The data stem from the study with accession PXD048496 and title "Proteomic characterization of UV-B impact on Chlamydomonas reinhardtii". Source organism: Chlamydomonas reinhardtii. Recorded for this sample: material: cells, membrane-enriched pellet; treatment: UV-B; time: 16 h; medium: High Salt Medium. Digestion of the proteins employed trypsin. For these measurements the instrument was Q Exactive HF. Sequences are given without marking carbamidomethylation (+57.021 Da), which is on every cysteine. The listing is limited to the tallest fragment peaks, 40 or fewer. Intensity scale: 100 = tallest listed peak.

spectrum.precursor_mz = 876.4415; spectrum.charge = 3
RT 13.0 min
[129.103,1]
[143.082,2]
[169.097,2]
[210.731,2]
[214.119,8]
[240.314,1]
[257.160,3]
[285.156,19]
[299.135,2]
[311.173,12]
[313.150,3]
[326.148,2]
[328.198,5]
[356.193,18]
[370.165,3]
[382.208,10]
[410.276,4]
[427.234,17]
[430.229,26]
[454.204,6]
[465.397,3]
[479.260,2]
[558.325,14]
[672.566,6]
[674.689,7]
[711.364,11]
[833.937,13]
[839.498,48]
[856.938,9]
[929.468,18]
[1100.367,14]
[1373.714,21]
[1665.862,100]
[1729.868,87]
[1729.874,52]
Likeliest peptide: AAAAAAAGGSAGAPSATGTSAAM(+15.99)PALKPGEK (0.90)
Modified residues: oxidation on M23 | Backbone bonds with an ion: 11 of 30 | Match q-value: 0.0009 | Organism: Chlamydomonas reinhardtii | Order not shown by the fragments: A7-A11, G12-A13, P14-T17, G18-M23, P24-L26, P28-K31
Peak assignments:
[129.103,1] [y1-18]
[143.082,2] [b2]
[169.097,2] [int AP]
[210.731,2] [unknown]
[214.119,8] [b3]
[240.314,1] [unknown]
[257.160,3] [a4]
[285.156,19] [b4]
[299.135,2] [unknown]
[311.173,12] [unknown]
[313.150,3] [int GAPS]
[326.148,2] [unknown]
[328.198,5] [a5]
[356.193,18] [b5]
[370.165,3] [unknown]
[382.208,10] [unknown]
[410.276,4] [int PALK]
[427.234,17] [b6]
[430.229,26] [y4]
[454.204,6] [unknown]
[465.397,3] [unknown]
[479.260,2] [unknown]
[558.325,14] [y5]
[672.566,6] [unknown]
[674.689,7] [unknown]
[711.364,11] [unknown]
[833.937,13] [unknown]
[839.498,48] [y8]
[856.938,9] [y18-17^2]
[929.468,18] [y20^2]
[1100.367,14] [unknown]
[1373.714,21] [y14]
[1665.862,100] [unknown]
[1729.868,87] [unknown]
[1729.874,52] [y18]